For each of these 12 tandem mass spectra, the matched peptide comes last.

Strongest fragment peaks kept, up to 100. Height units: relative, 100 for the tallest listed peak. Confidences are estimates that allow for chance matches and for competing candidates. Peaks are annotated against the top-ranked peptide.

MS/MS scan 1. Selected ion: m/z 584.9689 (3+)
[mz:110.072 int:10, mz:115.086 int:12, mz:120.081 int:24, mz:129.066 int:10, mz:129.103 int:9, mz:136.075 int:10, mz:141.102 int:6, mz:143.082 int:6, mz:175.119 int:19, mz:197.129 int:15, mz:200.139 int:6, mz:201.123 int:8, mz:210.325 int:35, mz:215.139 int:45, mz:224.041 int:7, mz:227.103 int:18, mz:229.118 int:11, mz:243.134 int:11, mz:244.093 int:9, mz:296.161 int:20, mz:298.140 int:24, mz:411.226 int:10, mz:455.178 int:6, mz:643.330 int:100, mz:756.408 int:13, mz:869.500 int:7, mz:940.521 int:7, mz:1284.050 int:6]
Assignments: 175.119 (y1 +R) | 643.330 (y5) | 756.408 (y6 +I) | 869.500 (y7 +L) | 243.134 (b2 +EI) | 296.161 (b3-H2O) | 215.139 (a2) | 115.086 (internal AA-CO) | 143.082 (internal AA) | 227.103 (internal PE) | 298.140 (internal PEA) | 411.226 (internal PEAL) | 110.072 (immonium H) | 136.075 (immonium Y)
ID: EIAASDPEALIPAYHR
ID confidence: fairly confident
Runners-up: nothing close
Taxon: Bacillus subtilis

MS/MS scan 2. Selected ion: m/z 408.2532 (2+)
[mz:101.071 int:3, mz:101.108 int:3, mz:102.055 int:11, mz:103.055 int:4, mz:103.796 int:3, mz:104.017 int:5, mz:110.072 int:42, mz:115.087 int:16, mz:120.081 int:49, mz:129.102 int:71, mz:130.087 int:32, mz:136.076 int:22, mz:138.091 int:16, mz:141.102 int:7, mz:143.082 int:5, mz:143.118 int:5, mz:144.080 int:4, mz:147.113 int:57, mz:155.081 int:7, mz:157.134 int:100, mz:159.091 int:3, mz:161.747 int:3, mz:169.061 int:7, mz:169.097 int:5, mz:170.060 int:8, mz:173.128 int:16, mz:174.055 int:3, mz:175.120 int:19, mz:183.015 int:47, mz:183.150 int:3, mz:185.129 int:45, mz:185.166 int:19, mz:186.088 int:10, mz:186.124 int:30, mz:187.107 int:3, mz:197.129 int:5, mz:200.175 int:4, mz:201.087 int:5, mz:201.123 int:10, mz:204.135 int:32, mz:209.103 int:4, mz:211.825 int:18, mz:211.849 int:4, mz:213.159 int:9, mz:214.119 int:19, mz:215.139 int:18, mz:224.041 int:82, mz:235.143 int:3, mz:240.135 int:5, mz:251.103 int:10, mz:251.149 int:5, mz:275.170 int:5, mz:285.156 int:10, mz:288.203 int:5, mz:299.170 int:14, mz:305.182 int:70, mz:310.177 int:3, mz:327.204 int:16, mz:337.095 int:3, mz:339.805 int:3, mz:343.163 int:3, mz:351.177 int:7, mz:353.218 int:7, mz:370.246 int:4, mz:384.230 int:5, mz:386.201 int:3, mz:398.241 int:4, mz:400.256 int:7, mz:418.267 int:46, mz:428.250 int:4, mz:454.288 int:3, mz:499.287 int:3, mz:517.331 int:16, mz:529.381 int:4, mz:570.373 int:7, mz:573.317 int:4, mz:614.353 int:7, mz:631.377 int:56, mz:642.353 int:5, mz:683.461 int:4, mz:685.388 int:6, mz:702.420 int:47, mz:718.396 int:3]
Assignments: 147.113 (y1 +K) | 204.135 (y2 +G) | 305.182 (y3 +T) | 418.267 (y4 +L) | 517.331 (y5 +V) | 631.377 (y6 +N) | 702.420 (y7 +A) | 185.129 (b2 +LA) | 299.170 (b3 +N) | 398.241 (b4 +V) | 129.102 (y1-H2O) | 130.087 (y1-NH3) | 186.124 (y2-H2O) | 187.107 (y2-NH3) | 400.256 (y4-H2O) | 201.123 (y4-NH3^2) | 614.353 (y6-NH3) | 685.388 (y7-NH3) | 157.134 (a2) | 370.246 (a4) | 185.166 (internal VL-CO) | 186.088 (internal AN) | 197.129 (internal LT-H2O) | 213.159 (internal VL) | 214.119 (internal NV) | 215.139 (internal LT) | 285.156 (internal ANV) | 327.204 (internal NVL) | 428.250 (internal NVLT) | 101.108 (immonium K)
ID: LANVLTGK
ID confidence: confident
Runners-up: nothing close
Taxon: Bacillus subtilis

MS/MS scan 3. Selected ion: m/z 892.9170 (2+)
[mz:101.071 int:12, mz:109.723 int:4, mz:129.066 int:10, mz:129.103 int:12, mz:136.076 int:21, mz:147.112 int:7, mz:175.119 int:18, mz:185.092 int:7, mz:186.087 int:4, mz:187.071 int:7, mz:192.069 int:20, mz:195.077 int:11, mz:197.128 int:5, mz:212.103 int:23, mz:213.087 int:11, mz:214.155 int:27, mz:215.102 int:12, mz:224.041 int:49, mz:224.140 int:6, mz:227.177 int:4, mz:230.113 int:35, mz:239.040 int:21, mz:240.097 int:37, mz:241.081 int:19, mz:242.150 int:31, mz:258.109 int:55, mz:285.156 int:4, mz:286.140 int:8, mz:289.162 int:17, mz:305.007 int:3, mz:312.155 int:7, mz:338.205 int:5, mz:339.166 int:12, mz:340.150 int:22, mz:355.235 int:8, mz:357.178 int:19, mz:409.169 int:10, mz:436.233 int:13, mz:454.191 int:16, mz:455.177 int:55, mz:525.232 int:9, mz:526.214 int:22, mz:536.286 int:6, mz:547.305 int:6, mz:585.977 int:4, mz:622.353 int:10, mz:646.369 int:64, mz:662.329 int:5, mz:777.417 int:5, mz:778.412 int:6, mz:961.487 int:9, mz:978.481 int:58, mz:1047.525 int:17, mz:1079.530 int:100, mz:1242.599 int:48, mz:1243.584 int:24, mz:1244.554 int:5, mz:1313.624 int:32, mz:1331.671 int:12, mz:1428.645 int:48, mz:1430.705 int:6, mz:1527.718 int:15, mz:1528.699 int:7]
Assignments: 175.119 (y1 +R) | 289.162 (y2 +N) | 436.233 (y3 +F) | 646.369 (y5 +PL) | 777.417 (y6 +M) | 978.481 (y8 +SN) | 1079.530 (y9 +T) | 1242.599 (y10 +Y) | 1313.624 (y11 +A) | 1428.645 (y12 +D) | 1527.718 (y13 +V) | 258.109 (b2 +QE) | 357.178 (b3 +V) | 240.097 (b2-H2O) | 241.081 (b2-NH3) | 339.166 (b3-H2O) | 340.150 (b3-NH3) | 454.191 (b4-H2O) | 455.177 (b4-NH3) | 525.232 (b5-H2O) | 526.214 (b5-NH3) | 101.071 (a1) | 230.113 (a2) | 187.071 (internal DA) | 215.102 (internal VD) | 286.140 (internal VDA) | 136.076 (immonium Y)
ID: QEVDAYTSNMPLFNR
ID confidence: confident
Runners-up: nothing close
Taxon: Bacillus subtilis

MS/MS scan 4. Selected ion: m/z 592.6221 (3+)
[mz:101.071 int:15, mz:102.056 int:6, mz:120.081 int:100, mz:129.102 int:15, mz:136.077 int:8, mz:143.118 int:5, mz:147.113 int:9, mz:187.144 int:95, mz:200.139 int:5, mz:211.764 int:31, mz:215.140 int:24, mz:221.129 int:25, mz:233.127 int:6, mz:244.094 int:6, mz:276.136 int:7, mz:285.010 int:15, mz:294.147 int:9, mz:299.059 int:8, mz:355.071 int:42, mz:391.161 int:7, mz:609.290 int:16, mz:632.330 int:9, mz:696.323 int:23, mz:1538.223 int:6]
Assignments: 147.113 (y1 +K) | 294.147 (y2 +M[Oxidation]) | 609.290 (y5 +SDL) | 696.323 (y6 +S) | 215.140 (b2 +TI) | 129.102 (y1-H2O) | 276.136 (y2-H2O) | 187.144 (a2) | 244.094 (internal QD) | 391.161 (internal FQD) | 101.071 (immonium Q) | 120.081 (immonium F)
ID: TITFQDFNLSSDLM[Oxidation]K
ID confidence: fairly confident
Runners-up: nothing close
Taxon: Bacillus subtilis

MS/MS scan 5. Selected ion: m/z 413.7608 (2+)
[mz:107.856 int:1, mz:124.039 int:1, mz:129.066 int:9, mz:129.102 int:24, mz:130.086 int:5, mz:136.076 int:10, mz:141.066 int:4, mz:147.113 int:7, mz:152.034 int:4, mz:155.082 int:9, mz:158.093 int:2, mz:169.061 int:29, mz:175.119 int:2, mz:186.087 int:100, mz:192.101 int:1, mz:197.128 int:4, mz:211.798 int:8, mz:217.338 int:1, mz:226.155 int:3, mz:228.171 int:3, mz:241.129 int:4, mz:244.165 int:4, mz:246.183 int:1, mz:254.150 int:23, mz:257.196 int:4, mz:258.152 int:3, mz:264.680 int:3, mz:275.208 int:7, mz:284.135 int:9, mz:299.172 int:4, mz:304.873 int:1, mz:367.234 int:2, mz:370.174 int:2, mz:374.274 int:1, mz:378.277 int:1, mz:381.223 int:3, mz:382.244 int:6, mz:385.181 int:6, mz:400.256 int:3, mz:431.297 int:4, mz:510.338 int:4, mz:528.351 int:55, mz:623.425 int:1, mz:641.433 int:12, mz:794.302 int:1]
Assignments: 147.113 (y1 +K) | 275.208 (y2 +K) | 374.274 (y3 +V) | 431.297 (y4 +G) | 528.351 (y5 +P) | 264.680 (y5^2) | 641.433 (y6 +I) | 186.087 (b2 +GQ) | 299.172 (b3 +I) | 129.102 (y1-H2O) | 130.086 (y1-NH3) | 257.196 (y2-H2O) | 169.061 (b2-NH3) | 158.093 (a2) | 155.082 (internal PG) | 228.171 (internal VK) | 254.150 (internal PGV) | 367.234 (internal IPGV) | 382.244 (internal PGVK)
ID: GQIPGVKK
ID confidence: confident
Runners-up: nothing close

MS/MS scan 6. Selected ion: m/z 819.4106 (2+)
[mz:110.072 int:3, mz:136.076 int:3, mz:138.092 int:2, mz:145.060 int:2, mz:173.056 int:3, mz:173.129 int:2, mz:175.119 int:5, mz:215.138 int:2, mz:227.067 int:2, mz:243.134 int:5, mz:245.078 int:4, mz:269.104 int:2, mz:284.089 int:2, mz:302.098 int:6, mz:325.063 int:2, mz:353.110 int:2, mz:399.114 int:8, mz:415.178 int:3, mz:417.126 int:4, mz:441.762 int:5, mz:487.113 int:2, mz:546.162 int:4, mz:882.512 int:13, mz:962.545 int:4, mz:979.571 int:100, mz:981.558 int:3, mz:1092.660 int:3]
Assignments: 175.119 (y1 +R) | 882.512 (y8) | 441.762 (y8^2) | 979.571 (y9 +P) | 1092.660 (y10 +L) | 245.078 (b2 +ED) | 302.098 (b3 +G) | 417.126 (b4 +D) | 546.162 (b5 +E) | 962.545 (y9-NH3) | 227.067 (b2-H2O) | 284.089 (b3-H2O) | 399.114 (b4-H2O) | 145.060 (internal DG-CO) | 173.056 (internal DG) | 215.138 (internal EL-CO) | 243.134 (internal EL)
ID: EDGDELPPGVNQLVR
ID confidence: confident
Runners-up: nothing close
Taxon: Bacillus subtilis

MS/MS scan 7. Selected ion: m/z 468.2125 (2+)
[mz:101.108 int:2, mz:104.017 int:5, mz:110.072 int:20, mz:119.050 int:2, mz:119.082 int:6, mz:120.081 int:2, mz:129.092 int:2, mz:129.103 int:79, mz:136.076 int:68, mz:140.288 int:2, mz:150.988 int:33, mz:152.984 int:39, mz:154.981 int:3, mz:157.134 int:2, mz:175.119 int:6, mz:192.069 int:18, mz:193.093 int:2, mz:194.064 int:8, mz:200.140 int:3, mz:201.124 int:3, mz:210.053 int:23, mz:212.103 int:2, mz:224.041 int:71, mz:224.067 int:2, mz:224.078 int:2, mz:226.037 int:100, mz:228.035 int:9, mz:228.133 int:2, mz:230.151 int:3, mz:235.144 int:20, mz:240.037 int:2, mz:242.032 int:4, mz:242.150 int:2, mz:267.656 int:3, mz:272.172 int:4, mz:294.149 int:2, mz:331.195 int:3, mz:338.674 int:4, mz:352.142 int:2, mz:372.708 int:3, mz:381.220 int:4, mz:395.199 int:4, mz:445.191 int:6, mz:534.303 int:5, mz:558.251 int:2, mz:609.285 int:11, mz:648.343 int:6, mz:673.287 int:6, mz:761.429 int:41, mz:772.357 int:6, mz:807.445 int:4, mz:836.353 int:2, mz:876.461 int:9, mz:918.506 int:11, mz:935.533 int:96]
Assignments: 294.149 (y2 +M[Oxidation]K) | 395.199 (y3 +T) | 558.251 (y4 +Y) | 673.287 (y5 +D) | 836.353 (y6 +Y) | 129.103 (y1-H2O) | 230.151 (y2-CH4SO) | 609.285 (y5-CH4SO) | 772.357 (y6-CH4SO) | 235.144 (a2) | 101.108 (immonium K) | 136.076 (immonium Y)
ID: VYDYTM[Oxidation]K
ID confidence: fairly confident
Runners-up: nothing close
Taxon: Bacillus subtilis

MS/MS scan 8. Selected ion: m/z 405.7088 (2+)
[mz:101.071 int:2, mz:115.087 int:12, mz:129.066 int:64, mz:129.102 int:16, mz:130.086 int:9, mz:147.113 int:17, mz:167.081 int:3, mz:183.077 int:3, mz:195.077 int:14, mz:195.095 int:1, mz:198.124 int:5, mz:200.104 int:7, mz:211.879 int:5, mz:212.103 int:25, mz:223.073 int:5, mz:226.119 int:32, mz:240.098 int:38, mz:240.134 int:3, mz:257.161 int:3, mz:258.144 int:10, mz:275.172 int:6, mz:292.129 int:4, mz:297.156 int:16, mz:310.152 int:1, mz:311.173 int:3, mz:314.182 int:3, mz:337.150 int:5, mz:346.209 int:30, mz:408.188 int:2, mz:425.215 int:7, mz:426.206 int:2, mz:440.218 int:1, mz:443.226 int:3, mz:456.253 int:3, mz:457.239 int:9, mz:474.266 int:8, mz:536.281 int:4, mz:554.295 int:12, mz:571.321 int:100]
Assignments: 147.113 (y1 +K) | 275.172 (y2 +Q) | 346.209 (y3 +A) | 474.266 (y4 +Q) | 571.321 (y5 +P) | 240.098 (b2 +[Gln->pyro-Glu]-QQ) | 337.150 (b3 +P) | 129.102 (y1-H2O) | 130.086 (y1-NH3) | 257.161 (y2-H2O) | 258.144 (y2-NH3) | 456.253 (y4-H2O) | 457.239 (y4-NH3) | 554.295 (y5-NH3) | 223.073 (b2-NH3) | 212.103 (a2) | 198.124 (internal QP-CO) | 200.104 (internal QA) | 226.119 (internal QP) | 297.156 (internal PQA) | 425.215 (internal QPQA) | 101.071 (immonium Q)
ID: [Gln->pyro-Glu]-QQPQAQK
ID confidence: confident
Runners-up: nothing close
Taxon: Bacillus subtilis

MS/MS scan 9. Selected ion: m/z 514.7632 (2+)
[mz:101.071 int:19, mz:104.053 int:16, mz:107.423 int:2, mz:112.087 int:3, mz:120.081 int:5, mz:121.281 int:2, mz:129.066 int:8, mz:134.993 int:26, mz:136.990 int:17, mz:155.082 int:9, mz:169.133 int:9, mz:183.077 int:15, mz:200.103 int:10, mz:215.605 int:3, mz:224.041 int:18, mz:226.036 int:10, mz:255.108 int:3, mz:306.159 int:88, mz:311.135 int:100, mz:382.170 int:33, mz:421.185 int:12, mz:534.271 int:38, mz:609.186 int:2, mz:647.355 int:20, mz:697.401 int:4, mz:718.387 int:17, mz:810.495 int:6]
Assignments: 306.159 (y2 +MR) | 421.185 (y3 +D) | 534.271 (y4 +L) | 647.355 (y5 +I) | 718.387 (y6 +A) | 183.077 (b2 +[Gln->pyro-Glu]-QA) | 311.135 (b3 +Q) | 382.170 (b4 +A) | 155.082 (a2) | 200.103 (internal AQ) | 101.071 (immonium Q) | 104.053 (immonium M) | 112.087 (immonium R-NH3)
ID: [Gln->pyro-Glu]-QAQAILDMR
ID confidence: confident
Runners-up: nothing close
Taxon: Bacillus subtilis

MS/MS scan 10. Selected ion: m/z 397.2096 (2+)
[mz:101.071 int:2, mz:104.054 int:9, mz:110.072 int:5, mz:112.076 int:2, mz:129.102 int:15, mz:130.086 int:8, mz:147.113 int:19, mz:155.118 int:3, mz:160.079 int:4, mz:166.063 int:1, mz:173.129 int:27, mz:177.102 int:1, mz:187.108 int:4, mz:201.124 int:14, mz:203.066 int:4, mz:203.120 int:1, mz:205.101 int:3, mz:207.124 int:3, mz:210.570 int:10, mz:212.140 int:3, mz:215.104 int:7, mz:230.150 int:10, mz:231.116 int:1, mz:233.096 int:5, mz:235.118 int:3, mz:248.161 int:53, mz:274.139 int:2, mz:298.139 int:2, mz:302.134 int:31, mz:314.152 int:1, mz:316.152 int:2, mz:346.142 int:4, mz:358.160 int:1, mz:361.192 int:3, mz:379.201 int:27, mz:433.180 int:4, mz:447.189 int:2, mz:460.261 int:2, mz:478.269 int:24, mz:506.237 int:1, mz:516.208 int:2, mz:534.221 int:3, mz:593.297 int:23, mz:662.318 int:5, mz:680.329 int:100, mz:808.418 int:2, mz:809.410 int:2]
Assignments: 147.113 (y1 +K) | 248.161 (y2 +T) | 379.201 (y3 +M) | 478.269 (y4 +V) | 593.297 (y5 +D) | 680.329 (y6 +S) | 201.124 (b2 +IS) | 316.152 (b3 +D) | 129.102 (y1-H2O) | 130.086 (y1-NH3) | 230.150 (y2-H2O) | 361.192 (y3-H2O) | 460.261 (y4-H2O) | 662.318 (y6-H2O) | 298.139 (b3-H2O) | 173.129 (a2) | 187.108 (internal DV-CO) | 203.066 (internal SD) | 203.120 (internal VM-CO) | 205.101 (internal MT-CO) | 215.104 (internal DV) | 231.116 (internal VM) | 233.096 (internal MT) | 302.134 (internal SDV) | 346.142 (internal DVM) | 447.189 (internal DVMT) | 104.054 (immonium M)
ID: ISDVMTK
ID confidence: confident
Runners-up: nothing close
Taxon: Bacillus subtilis

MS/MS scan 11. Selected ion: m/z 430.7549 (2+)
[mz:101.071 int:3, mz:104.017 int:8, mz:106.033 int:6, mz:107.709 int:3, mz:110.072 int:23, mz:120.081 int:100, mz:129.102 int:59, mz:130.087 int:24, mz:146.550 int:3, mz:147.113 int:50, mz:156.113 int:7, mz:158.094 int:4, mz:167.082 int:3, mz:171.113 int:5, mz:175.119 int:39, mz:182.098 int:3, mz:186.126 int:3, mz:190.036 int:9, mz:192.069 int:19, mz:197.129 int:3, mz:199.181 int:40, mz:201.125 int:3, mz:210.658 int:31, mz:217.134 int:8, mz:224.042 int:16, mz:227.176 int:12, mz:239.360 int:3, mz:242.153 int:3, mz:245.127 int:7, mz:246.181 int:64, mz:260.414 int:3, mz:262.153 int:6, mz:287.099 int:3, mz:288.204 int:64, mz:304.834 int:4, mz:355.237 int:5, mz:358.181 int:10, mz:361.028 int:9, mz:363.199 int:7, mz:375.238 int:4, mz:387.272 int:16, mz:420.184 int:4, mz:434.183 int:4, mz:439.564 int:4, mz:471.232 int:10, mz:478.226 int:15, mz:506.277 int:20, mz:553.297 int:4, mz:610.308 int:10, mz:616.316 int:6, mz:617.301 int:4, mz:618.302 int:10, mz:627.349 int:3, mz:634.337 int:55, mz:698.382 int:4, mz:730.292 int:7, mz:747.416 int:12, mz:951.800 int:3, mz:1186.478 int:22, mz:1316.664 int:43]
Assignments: 175.119 (y1 +R) | 262.153 (y2 +S) | 375.238 (y3 +L) | 506.277 (y4 +M) | 634.337 (y5 +Q) | 747.416 (y6 +L) | 227.176 (b2 +IL) | 355.237 (b3 +Q) | 158.094 (y1-NH3) | 245.127 (y2-NH3) | 617.301 (y5-NH3) | 199.181 (a2) | 101.071 (immonium Q)
ID: ILQMLSR
ID confidence: confident
Runners-up: nothing close
Taxon: Bacillus subtilis

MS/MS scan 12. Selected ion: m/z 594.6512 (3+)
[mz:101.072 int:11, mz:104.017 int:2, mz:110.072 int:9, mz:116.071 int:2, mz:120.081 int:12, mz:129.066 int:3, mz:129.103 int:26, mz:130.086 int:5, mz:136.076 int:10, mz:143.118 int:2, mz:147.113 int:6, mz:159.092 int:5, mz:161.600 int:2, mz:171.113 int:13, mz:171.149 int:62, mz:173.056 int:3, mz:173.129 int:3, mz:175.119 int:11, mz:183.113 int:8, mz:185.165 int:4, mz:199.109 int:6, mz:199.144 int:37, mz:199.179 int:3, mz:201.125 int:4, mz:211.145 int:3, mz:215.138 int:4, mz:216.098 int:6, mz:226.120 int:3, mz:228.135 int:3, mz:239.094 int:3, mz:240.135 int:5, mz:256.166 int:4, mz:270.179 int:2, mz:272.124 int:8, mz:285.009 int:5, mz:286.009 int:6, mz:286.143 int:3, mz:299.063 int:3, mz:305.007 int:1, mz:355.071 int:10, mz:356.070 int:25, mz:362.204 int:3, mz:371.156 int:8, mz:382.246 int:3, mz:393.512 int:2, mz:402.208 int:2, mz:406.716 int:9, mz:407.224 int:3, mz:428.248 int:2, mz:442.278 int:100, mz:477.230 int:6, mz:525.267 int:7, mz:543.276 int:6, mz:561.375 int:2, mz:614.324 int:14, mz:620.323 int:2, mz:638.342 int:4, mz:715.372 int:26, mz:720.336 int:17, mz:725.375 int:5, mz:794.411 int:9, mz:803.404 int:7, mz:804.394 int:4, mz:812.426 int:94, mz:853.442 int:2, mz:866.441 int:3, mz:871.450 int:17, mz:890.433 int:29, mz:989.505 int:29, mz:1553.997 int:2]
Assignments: 175.119 (y1 +R) | 442.278 (y4 +PLG) | 614.324 (y6 +GD) | 715.372 (y7 +T) | 812.426 (y8 +P) | 406.716 (y8^2) | 428.248 (b4) | 543.276 (b5 +D) | 871.450 (b8 +LSQ) | 794.411 (y8-H2O) | 240.135 (b2-H2O) | 525.267 (b5-H2O) | 725.375 (b7-H2O) | 853.442 (b8-H2O) | 143.118 (internal GI-CO) | 171.113 (internal GI) | 173.056 (internal GD) | 173.129 (internal LS-CO) | 183.113 (internal LS-H2O) | 199.109 (internal PT) | 201.125 (internal LS) | 211.145 (internal PL) | 216.098 (internal SQ) | 228.135 (internal QV) | 371.156 (internal PTGD) | 101.072 (immonium Q)
ID: EKGIDLSQVPTGDPLGR
ID confidence: confident
Runners-up: nothing close
Taxon: Bacillus subtilis

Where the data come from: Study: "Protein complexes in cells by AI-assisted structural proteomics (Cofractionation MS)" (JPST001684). Sample source (organism): Bacillus subtilis subsp. subtilis str. 168. Proteolysis: trypsin. Acquisition instrument: Q Exactive.